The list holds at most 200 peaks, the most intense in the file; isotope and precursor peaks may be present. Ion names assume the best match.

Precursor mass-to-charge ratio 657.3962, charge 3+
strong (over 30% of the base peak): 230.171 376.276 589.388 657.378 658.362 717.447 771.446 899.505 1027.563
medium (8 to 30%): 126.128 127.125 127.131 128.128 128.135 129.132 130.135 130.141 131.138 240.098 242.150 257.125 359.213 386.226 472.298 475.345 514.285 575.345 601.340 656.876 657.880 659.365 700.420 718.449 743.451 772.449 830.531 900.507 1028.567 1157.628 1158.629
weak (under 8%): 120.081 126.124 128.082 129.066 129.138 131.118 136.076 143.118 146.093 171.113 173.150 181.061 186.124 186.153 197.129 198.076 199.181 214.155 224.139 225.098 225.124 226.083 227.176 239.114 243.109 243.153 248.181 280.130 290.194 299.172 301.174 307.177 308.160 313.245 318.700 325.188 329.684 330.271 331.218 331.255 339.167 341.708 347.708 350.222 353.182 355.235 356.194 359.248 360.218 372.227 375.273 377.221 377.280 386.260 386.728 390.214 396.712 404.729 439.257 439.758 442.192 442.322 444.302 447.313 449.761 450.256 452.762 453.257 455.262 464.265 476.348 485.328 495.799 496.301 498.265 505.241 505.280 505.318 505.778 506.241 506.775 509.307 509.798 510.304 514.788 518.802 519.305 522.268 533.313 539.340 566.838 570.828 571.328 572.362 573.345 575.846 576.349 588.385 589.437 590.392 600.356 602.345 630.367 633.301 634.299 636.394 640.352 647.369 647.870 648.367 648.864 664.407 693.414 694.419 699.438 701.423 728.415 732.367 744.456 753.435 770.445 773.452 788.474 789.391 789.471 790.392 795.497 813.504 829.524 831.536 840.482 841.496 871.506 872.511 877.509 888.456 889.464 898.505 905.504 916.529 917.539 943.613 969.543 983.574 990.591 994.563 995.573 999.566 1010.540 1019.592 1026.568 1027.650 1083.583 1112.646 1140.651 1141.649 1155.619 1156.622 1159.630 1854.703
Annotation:
  376.276 y1 +K[TMT6plex]
  475.345 y2 +V
  589.388 y3 +N
  717.447 y4 +Q
  830.531 y5 +L
  943.613 y6 +L
  359.213 b1 +[TMT6plex]-E
  472.298 b2 +L
  601.340 b3 +E
  771.446 b5 +GL
  899.505 b6 +Q
  1027.563 b7 +Q
  1140.651 b8 +L
  359.248 y1-NH3
  572.362 y3-NH3
  699.438 y4-H2O
  700.420 y4-NH3
  813.504 y5-NH3
  640.352 b4-H2O
  753.435 b5-H2O
  1010.540 b7-NH3
  331.218 a1
  444.302 a2
  573.345 a3
  743.451 a5
  871.506 a6
  999.566 a7
  1112.646 a8
  143.118 internal-GL-CO
  171.113 internal-GL
  199.181 internal-LL-CO
  214.155 internal-LQ-CO
  227.176 internal-LL
  242.150 internal-LQ
  243.109 internal-QN
  257.125 internal-QQ
  299.172 internal-GLQ
  355.235 internal-QLL
  356.194 internal-LQN
  455.262 internal-LQNV
  230.171 whole tag
  126.124 reporter ion
  126.128 reporter ion
  127.125 reporter ion
  127.131 reporter ion
  128.128 reporter ion
  128.135 reporter ion
  129.132 reporter ion
  129.138 reporter ion
  130.135 reporter ion
  130.141 reporter ion
  131.138 reporter ion
  243.153 internal-LQ M+1
  360.218 b1 M+1
  377.280 y1 M+1
  476.348 y2 M+1
  590.392 y3 M+1
  602.345 b3 M+1
  701.423 y4-NH3 M+1
  718.449 y4 M+1
  744.456 a5 M+1
  772.449 b5 M+1
  773.452 b5 M+2
  831.536 y5 M+1
  872.511 a6 M+1
  900.507 b6 M+1
  1028.567 b7 M+1
  1141.649 b8 M+1
Best hit: [TMT6plex]-ELEGLQQLLQNVK[TMT6plex], 99%
Chemical formula: C82[13C]8H154N20[15N]2O26
Calculated mass: 1969.1614 Da
Error: +2.7 ppm
Bonds covered: 11 of 12
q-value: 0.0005
Protein's organism: Homo sapiens
Neutral mass: 1969.167 Da

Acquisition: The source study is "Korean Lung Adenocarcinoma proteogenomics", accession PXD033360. This one is from Homo sapiens. Experimental condition: material: lung tissue; clinical group: never-smoker lung adenocarcinoma without EGFR or ALK alteration; extract: tryptic peptides, high-pH reversed-phase fraction, global proteome; fraction: 10. Proteolytic enzyme: trypsin. The spectra come from Q Exactive, and fragmentation was by HCD.